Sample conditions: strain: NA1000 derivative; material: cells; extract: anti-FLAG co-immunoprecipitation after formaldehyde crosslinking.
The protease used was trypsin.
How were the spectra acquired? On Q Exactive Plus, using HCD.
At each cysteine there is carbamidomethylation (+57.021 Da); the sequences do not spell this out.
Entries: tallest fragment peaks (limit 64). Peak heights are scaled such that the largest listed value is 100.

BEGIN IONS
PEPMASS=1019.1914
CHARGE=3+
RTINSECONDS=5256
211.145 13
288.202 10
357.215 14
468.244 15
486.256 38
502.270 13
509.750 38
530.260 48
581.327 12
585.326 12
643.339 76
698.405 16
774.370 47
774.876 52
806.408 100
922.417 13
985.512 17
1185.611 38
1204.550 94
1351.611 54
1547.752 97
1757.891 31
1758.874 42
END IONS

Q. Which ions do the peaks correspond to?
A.
  288.202 y(2) +IR
  643.339 y(5) +PEE
  806.408 y(6) +Y
  509.750 y(8)++ +PD
  1204.550 y(10) +GE
  1351.611 y(11) +F
  1547.752 y(13) +PV
  774.370 y(13)++
  1757.891 y(15) +PL
  357.215 b(4)
  486.256 b(5) +E
  585.326 b(6) +V
  698.405 b(7) +L
  985.512 b(10) +SEA
  1185.611 b(12) +AE
  468.244 b(5)-H2O
  211.145 int(LP)
  530.260 int(PVFGE)
  774.876 y(13)++ iso1

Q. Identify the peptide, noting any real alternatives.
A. VSAVEVLSEAAELPLPVFGEPDYPEEIR - 99%

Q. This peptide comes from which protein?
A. Aspartate--tRNA(Asp/Asn) ligase (aspS, Q9A734), residues 98 to 125.

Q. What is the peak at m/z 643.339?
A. The identity of the m/z 643.339 peak is y(5): the last 5 residues (PEEIR), charge 1+.